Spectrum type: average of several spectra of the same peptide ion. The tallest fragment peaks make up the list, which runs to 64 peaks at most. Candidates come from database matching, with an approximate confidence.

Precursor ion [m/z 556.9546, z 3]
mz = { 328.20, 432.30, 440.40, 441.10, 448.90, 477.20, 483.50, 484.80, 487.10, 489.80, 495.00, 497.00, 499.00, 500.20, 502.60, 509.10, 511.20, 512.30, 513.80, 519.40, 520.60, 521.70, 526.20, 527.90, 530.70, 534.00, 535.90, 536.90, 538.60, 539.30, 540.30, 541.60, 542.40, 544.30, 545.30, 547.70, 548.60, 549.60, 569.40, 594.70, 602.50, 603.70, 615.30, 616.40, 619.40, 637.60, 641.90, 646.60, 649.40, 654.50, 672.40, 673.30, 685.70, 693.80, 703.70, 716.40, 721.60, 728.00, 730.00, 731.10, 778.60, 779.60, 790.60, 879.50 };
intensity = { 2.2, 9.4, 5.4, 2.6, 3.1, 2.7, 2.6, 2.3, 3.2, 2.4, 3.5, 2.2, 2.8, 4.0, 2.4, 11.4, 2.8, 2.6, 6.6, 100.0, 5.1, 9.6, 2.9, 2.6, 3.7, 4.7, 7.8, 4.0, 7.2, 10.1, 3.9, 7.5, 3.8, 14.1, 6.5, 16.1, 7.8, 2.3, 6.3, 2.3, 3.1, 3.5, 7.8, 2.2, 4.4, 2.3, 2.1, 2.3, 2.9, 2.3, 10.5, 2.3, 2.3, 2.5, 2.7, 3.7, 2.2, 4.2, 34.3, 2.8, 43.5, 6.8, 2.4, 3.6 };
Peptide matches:
* LPDDLVHYFHGISR (prob. 0.99)
Chemical formula: C77H113N21O21 | Calculated monoisotopic mass: 1667.8420 Da | Bond coverage: 9 of 13 | From protein: Uncharacterized protein C16C9.05 (SPAC16C9.05, Q09819) | Position in protein: 195-208 | Species: Schizosaccharomyces pombe
Assigned peaks: {"432.30": "y4", "441.10": "b4", "509.10": "y8(2+)", "519.40": "y13(3+)", "569.40": "y5", "672.40": "y11(2+)", "716.40": "y6", "730.00": "y12(2+)", "778.60": "y13(2+)", "879.50": "y7"}

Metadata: Biological source: Schizosaccharomyces pombe. Precursor fragmentation: CID. Expect fragment mass errors of up to 0.5 m/z.